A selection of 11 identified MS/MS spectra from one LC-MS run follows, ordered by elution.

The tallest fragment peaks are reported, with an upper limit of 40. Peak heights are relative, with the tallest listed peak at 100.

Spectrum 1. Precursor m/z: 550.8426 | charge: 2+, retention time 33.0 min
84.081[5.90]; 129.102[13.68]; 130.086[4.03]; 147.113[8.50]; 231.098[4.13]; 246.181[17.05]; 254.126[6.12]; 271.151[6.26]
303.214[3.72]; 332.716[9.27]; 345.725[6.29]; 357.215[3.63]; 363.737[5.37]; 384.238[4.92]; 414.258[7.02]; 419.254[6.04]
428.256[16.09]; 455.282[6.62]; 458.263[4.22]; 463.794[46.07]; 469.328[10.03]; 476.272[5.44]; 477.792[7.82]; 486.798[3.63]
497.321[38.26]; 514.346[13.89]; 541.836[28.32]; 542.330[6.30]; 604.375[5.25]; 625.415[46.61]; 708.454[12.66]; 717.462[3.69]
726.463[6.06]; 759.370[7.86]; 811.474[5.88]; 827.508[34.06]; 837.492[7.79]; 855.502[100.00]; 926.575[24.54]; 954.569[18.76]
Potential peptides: {"NRIIKTEVK": "very strong, 98%"}
Formula: C48H89N15O14
Theoretical neutral mass: 1099.6713 Da
Cleavages seen: 7 of 8
Annotated peaks:
84.081 → imm. K-NH3
129.102 → y1-H2O
130.086 → y1-NH3
147.113 → y1
231.098 → internal TE
246.181 → y2
254.126 → b2-NH3
271.151 → b2
357.215 → y3-H2O
363.737 → b6++
384.238 → b3
419.254 → b7-H2O++
428.256 → b7++
458.263 → y4-H2O
469.328 → a4
476.272 → y4
477.792 → b8++
497.321 → b4
541.836 → p-H2O++
542.330 → p-NH3++
604.375 → y5
625.415 → b5
708.454 → b6-H2O
717.462 → y6
726.463 → b6
827.508 → a7
837.492 → b7-H2O
855.502 → b7
926.575 → a8
954.569 → b8

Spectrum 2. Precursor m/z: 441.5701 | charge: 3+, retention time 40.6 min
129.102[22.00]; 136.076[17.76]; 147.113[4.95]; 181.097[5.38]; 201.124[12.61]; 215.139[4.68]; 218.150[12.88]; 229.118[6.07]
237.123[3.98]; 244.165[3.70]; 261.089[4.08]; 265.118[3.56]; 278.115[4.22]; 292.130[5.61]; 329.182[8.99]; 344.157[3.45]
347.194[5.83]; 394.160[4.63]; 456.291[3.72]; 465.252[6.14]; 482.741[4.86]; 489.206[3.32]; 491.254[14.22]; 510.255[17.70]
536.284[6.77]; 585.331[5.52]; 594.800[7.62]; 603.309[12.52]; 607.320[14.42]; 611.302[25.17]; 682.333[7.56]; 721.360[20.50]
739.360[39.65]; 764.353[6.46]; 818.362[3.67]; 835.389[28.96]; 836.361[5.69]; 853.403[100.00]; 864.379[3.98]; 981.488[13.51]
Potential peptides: {"VELKNGATYEAK": "very strong, 99%"}
Formula: C58H95N15O20
Theoretical neutral mass: 1321.6878 Da
Cleavages seen: 10 of 11
Annotated peaks:
129.102 → y1-H2O
136.076 → imm. Y
147.113 → y1
201.124 → a2
218.150 → y2
229.118 → b2
237.123 → internal TY-CO
265.118 → internal TY
329.182 → y3-H2O
344.157 → internal NGAT
347.194 → y3
394.160 → internal TYE
482.741 → y9-NH3++
491.254 → y9++
510.255 → y4
603.309 → y11-H2O++
611.302 → y5
682.333 → y6
739.360 → y7
835.389 → y8-H2O
853.403 → y8

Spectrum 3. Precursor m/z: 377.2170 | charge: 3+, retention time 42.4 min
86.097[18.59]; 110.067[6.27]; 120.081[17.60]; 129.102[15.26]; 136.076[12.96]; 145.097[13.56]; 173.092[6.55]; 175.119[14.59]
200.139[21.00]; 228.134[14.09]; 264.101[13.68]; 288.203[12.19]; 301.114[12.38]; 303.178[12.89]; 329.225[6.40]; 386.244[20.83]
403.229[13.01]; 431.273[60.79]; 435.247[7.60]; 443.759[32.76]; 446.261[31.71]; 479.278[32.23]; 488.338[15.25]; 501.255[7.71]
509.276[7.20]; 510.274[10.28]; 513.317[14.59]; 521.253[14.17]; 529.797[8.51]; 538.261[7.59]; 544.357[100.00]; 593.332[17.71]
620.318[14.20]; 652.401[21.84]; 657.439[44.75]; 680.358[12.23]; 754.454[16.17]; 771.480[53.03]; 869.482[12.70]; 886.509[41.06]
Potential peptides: {"ATADNLIKQR": "very strong, 99%"}
Formula: C47H84N16O16
Theoretical neutral mass: 1128.6251 Da
Cleavages seen: 9 of 9
Annotated peaks:
86.097 → imm. L/I
145.097 → a2
173.092 → b2
175.119 → y1
200.139 → internal NL-CO
228.134 → internal NL
301.114 → internal ADN
303.178 → y2
329.225 → y5++
386.244 → y6++
431.273 → y3
435.247 → y7-NH3++
443.759 → y7++
479.278 → y8++
529.797 → y9++
544.357 → y4
657.439 → y5
754.454 → y6-NH3
771.480 → y6
869.482 → y7-NH3
886.509 → y7

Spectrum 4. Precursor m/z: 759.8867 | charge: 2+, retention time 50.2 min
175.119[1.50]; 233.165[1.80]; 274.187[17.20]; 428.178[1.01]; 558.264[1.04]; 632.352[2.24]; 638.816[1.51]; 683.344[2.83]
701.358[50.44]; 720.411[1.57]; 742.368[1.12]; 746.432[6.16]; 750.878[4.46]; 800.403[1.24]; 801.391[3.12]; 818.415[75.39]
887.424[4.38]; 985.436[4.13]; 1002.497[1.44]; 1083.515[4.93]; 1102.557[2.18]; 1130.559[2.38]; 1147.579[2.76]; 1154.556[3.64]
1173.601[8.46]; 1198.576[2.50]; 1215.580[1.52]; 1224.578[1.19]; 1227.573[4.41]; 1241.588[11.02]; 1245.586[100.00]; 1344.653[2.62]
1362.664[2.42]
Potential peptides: {"FLSAGRADPSQDVR": "strong, 90%"}
Formula: C64H103N21O22
Theoretical neutral mass: 1517.7587 Da
Cleavages seen: 6 of 13
Annotated peaks:
175.119 → y1
233.165 → a2
274.187 → y2
428.178 → internal DPSQ
632.352 → b6
683.344 → y6-H2O
701.358 → y6
750.878 → p-H2O++
800.403 → b8-H2O
801.391 → b8-NH3
818.415 → b8
887.424 → y8
1002.497 → b10
1083.515 → y10-NH3
1102.557 → a11
1130.559 → b11
1154.556 → y11-NH3
1227.573 → b12-H2O
1241.588 → y12-NH3
1245.586 → b12
1344.653 → b13

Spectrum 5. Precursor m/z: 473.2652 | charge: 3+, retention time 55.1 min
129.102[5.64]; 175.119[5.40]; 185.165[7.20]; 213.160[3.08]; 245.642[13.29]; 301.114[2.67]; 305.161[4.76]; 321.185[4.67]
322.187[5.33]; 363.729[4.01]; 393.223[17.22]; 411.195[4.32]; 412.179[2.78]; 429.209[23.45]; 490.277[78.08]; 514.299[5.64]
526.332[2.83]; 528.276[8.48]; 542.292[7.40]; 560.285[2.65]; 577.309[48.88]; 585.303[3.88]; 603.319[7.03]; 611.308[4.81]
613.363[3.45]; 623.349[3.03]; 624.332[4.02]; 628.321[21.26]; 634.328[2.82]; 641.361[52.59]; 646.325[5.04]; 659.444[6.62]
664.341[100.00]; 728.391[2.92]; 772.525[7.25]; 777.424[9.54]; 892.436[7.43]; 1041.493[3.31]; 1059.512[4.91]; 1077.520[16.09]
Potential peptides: {"LVKGQDLSSPAFR": "very strong, 99%"}
Formula: C63H104N18O19
Theoretical neutral mass: 1416.7725 Da
Cleavages seen: 9 of 12
Annotated peaks:
175.119 → y1
185.165 → a2
213.160 → b2
245.642 → y4++
301.114 → internal GQD
305.161 → y2-NH3
321.185 → b6++
322.187 → y2
393.223 → y3
429.209 → internal KGQD
490.277 → y4
526.332 → b5
560.285 → y5-NH3
577.309 → y5
603.319 → y11++
613.363 → a6
623.349 → b6-H2O
624.332 → b6-NH3
641.361 → b6
646.325 → y6-H2O
664.341 → y6
777.424 → y7
1059.512 → y10-H2O

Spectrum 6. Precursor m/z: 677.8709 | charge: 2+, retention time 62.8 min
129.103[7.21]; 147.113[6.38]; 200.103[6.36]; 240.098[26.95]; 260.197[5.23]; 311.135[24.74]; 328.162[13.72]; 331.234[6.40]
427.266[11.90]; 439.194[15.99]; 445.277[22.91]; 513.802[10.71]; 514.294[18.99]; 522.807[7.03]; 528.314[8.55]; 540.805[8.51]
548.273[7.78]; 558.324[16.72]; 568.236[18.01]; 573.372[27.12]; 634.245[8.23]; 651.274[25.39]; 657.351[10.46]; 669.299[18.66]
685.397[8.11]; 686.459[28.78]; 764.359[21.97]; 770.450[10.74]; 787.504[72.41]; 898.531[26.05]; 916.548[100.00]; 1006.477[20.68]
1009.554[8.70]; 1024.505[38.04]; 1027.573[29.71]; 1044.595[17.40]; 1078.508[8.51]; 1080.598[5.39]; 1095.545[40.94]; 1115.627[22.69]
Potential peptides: {"[-17.0265]-QQAQETLKNALK": "very strong, 99%"}
Formula: C58H99N17O20
Theoretical neutral mass: 1353.7252 Da
Cleavages seen: 10 of 11
Annotated peaks:
129.103 → y1-H2O
147.113 → y1
200.103 → internal QA
240.098 → b2
260.197 → y2
311.135 → b3
328.162 → internal QAQ
331.234 → y3
427.266 → y4-H2O
439.194 → b4
445.277 → y4
513.802 → y9-H2O++
514.294 → y9-NH3++
522.807 → y9++
548.273 → b10++
558.324 → y10++
568.236 → b5
573.372 → y5
651.274 → b6-H2O
686.459 → y6
764.359 → b7-H2O
787.504 → y7
898.531 → y8-H2O
916.548 → y8
1024.505 → b9
1027.573 → y9-NH3
1078.508 → b10-NH3
1095.545 → b10

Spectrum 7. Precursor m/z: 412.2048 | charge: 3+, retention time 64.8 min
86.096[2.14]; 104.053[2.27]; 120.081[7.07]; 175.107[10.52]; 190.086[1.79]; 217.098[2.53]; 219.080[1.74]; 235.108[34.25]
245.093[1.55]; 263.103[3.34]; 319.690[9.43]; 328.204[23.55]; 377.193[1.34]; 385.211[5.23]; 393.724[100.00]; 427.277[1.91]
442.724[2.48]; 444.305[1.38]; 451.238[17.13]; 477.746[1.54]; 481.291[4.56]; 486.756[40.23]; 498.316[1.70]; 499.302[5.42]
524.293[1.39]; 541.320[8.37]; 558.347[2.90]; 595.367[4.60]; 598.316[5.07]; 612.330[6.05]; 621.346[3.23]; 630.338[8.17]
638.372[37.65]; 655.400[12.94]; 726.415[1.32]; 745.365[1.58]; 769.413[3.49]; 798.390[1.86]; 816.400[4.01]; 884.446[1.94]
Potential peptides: {"DFADMPNLRR": "very strong, 99%"}
Formula: C52H83N17O16S
Theoretical neutral mass: 1233.5924 Da
Cleavages seen: 6 of 9
Annotated peaks:
86.096 → imm. L/I
104.053 → imm. M
120.081 → imm. F
235.108 → a2
245.093 → b2-H2O
263.103 → b2
319.690 → y5-NH3++
328.204 → y5++
385.211 → y6-NH3++
393.724 → y6++
427.277 → y3-NH3
442.724 → y7-NH3++
444.305 → y3
451.238 → y7++
477.746 → y8-H2O++
481.291 → internal PNLR
486.756 → y8++
541.320 → y4-NH3
558.347 → y4
638.372 → y5-NH3
655.400 → y5
769.413 → y6-NH3
884.446 → y7-NH3

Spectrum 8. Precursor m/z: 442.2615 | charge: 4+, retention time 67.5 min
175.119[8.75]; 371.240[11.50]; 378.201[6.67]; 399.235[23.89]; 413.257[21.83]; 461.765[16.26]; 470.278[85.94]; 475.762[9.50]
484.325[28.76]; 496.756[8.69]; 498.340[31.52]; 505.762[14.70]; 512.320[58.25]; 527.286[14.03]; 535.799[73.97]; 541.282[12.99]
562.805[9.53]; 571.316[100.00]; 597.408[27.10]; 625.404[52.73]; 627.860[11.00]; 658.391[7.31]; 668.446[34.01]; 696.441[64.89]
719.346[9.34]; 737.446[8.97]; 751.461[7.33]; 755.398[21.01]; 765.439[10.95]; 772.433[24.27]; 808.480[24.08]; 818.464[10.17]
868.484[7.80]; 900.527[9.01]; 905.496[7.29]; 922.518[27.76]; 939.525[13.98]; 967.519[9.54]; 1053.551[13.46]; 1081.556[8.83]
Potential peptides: {"IREILAMNGNRPILR": "very strong, 99%"}
Formula: C76H136N26O20S
Theoretical neutral mass: 1765.0145 Da
Cleavages seen: 8 of 14
Annotated peaks:
175.119 → y1
371.240 → a3
399.235 → b3
413.257 → y7++
461.765 → y8-NH3++
470.278 → y8++
484.325 → a4
498.340 → y4
512.320 → b4
527.286 → y9-NH3++
535.799 → y9++
562.805 → y10-NH3++
571.316 → y10++
597.408 → a5
625.404 → b5
627.860 → y11++
668.446 → a6
696.441 → b6
751.461 → y6-NH3
808.480 → y7-NH3
818.464 → y14-NH3++
922.518 → y8-NH3

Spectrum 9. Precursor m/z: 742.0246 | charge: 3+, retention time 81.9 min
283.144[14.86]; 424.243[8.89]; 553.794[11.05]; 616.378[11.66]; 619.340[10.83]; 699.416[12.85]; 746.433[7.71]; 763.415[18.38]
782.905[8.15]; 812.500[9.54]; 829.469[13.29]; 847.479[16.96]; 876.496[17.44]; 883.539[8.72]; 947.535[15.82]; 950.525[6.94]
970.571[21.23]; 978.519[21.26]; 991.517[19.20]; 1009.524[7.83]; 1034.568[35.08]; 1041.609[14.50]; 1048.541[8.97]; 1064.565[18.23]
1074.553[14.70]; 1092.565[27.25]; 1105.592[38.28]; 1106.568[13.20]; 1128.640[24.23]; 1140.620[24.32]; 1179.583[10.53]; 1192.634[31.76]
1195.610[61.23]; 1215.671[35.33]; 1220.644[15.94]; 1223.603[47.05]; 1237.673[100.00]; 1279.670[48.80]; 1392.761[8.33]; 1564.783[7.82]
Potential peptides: {"YFDSFGDLSSASAIM[+15.9949]GNAKVK": "very strong, 99%"}
Formula: C98H150N24O33S
Theoretical neutral mass: 2223.0518 Da
Cleavages seen: 10 of 20
Annotated peaks:
283.144 → a2
616.378 → y6
699.416 → y7-CH4SO
763.415 → y7
782.905 → y16++
812.500 → y8-CH4SO
876.496 → y8
883.539 → y9-CH4SO
947.535 → y9
970.571 → y10-CH4SO
1034.568 → y10
1041.609 → y11-CH4SO
1105.592 → y11
1128.640 → y12-CH4SO
1192.634 → y12
1215.671 → y13-CH4SO
1279.670 → y13
1392.761 → y14
1564.783 → y16

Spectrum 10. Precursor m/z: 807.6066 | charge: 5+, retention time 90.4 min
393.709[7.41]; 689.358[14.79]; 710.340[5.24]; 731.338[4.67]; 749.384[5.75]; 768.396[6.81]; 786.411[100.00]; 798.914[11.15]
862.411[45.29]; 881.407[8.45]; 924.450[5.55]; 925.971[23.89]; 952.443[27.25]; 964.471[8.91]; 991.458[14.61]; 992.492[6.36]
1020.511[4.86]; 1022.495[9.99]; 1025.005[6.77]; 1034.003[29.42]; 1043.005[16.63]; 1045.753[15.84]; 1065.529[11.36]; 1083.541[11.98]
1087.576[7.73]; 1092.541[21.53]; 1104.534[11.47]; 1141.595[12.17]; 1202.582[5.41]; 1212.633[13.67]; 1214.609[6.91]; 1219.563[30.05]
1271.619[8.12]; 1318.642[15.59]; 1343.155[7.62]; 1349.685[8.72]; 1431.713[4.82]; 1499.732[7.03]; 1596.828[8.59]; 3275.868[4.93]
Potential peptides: {"FEYKYSFKGPHLVQSDGTVPFWAHAGNAIPSADQIR": "strong, 90%"}
Formula: C187H269N49O52
Theoretical neutral mass: 4032.9911 Da
Cleavages seen: 12 of 35
Annotated peaks:
393.709 → y7++
689.358 → y6
710.340 → internal PFWAHA
731.338 → b5
749.384 → b12++
768.396 → y7-H2O
786.411 → y7
798.914 → b13++
925.971 → y17++
992.492 → b17++
1034.003 → b18-H2O++
1043.005 → b18++
1083.541 → b29+++
1092.541 → b19++
1141.595 → y11
1212.633 → y12
1214.609 → b21++
1343.155 → b23++
1349.685 → y13
1596.828 → b13

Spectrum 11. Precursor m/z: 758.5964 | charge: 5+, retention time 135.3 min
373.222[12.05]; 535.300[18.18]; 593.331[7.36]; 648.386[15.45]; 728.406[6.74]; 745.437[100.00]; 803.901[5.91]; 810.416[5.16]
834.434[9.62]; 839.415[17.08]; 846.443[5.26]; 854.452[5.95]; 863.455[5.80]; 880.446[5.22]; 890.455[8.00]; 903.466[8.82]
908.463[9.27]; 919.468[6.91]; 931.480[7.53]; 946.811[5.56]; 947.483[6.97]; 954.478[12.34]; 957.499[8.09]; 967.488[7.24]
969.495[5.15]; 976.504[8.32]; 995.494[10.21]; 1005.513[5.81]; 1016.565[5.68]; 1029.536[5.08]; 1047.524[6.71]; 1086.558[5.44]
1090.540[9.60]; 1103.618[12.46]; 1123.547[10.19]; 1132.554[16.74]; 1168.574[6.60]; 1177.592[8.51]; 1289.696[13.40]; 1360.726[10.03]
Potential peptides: {"ISKYTPSMSPTEVDKAIQMALHAWSTAVPLNFVR": "strong, 90%"}
Formula: C171H270N44O49S2
Theoretical neutral mass: 3787.9430 Da
Cleavages seen: 9 of 33
Annotated peaks:
373.222 → y6++
535.300 → y4
593.331 → b5
648.386 → y5
728.406 → y6-NH3
745.437 → y6
810.416 → b22+++
890.455 → b8-H2O
908.463 → b8
967.488 → a9
995.494 → b9
1103.618 → y10
1289.696 → y11
1360.726 → y12

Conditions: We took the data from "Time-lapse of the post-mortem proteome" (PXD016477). The origin of the sample is Mus musculus. This study follows the proteome of the mouse mandible (dentary) through post-mortem time to see which cellular pathways persist or change after death. Dentaries from adult male mice kept at 21 °C after death were collected at 1, 3, 6, 24, 96, 168 and 720 h post-mortem, with three or four dentaries per time point, and compared by label-free spectral counting. Sample conditions: strain: CBB6F1; material: mandible (dentary); genotype: wild type; treatment: post-mortem at 21 °C; time: 24 h post-mortem. Protease: trypsin. The measurements were made on Q Exactive.